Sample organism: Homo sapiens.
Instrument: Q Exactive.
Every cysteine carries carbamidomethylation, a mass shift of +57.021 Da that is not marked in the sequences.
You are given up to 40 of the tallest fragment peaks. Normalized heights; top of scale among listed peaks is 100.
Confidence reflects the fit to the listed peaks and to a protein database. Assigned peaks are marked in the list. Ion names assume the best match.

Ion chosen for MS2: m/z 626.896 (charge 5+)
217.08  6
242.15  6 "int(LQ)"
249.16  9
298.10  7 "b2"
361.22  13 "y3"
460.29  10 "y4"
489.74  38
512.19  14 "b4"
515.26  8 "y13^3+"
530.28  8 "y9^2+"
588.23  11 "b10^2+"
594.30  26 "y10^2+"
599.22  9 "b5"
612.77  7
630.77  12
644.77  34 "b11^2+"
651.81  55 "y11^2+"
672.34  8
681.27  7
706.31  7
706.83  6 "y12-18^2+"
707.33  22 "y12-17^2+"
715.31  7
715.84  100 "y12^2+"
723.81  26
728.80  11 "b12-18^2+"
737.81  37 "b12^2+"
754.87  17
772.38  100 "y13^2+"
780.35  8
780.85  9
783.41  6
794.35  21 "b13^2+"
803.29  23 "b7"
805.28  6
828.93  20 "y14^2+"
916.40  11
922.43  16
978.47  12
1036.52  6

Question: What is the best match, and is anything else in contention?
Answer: HCDVSGM(+15.99)KEDLWILQDQCRDPAVSVR, very high

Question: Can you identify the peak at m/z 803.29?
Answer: You are looking at b7 at m/z 803.29, which corresponds to the first 7 residues (HCDVSGM), charge 1+.